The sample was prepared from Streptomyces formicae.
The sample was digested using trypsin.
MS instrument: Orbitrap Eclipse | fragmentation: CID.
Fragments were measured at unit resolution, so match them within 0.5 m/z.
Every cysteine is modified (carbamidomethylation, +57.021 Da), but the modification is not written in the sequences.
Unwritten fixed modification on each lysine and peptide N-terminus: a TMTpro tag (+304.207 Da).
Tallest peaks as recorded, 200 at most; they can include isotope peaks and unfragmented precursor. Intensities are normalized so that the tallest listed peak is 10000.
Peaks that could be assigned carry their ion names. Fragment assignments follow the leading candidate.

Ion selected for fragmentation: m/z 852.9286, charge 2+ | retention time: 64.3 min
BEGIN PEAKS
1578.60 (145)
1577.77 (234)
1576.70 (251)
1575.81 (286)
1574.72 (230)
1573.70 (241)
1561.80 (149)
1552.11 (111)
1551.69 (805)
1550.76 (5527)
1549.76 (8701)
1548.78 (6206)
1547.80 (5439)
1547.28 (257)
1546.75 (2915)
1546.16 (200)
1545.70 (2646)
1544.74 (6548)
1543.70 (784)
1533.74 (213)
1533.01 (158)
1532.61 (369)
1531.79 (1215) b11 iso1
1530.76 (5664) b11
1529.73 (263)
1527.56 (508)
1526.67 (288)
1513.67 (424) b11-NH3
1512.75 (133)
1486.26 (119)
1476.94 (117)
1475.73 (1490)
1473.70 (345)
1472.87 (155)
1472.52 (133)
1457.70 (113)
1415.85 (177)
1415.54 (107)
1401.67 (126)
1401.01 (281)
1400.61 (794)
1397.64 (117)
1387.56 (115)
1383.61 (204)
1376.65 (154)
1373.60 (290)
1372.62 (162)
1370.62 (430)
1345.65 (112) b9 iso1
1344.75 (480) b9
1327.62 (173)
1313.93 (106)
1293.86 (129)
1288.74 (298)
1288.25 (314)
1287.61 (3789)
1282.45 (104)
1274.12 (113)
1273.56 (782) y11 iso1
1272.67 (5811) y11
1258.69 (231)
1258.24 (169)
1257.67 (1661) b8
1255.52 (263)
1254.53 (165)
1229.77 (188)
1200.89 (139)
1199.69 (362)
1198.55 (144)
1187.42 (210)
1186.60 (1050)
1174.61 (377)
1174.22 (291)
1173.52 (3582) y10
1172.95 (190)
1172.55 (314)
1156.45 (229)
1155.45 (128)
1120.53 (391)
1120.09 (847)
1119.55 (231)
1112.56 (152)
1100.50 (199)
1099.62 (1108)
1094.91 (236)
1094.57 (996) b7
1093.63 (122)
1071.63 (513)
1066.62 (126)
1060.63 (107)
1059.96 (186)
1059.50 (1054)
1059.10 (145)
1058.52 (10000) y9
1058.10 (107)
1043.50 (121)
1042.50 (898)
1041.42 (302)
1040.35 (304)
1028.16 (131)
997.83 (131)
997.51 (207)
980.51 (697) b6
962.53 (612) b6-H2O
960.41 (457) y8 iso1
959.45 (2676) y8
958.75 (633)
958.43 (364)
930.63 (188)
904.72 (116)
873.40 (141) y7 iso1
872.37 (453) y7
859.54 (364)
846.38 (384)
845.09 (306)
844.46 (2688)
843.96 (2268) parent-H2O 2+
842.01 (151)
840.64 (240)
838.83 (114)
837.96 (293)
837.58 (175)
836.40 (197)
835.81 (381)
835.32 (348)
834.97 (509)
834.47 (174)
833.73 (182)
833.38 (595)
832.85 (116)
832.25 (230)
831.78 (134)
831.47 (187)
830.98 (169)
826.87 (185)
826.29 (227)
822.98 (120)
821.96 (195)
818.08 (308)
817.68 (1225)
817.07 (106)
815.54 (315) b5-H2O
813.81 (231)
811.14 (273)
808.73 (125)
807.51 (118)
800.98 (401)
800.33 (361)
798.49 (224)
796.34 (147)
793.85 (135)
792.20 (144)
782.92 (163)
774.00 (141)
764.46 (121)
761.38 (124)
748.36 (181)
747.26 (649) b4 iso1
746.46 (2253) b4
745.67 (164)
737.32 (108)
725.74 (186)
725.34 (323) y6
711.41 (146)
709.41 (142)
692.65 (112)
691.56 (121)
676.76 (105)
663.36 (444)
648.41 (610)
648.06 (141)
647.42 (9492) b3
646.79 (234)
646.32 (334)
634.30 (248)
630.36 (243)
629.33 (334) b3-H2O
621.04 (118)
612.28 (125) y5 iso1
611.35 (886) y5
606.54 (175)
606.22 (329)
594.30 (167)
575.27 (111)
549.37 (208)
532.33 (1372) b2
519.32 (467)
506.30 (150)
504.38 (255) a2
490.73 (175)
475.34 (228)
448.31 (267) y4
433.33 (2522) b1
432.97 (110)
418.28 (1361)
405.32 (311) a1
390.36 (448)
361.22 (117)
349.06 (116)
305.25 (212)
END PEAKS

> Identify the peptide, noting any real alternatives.
* QVDVSFNYSADR (prob. 99%)

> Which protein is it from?
Chaperone protein DnaK (KY5_6294c, A0A291QIA0), residues 513 to 524.

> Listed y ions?
y4, y5, y6, y7, y8, y9, y10 and y11.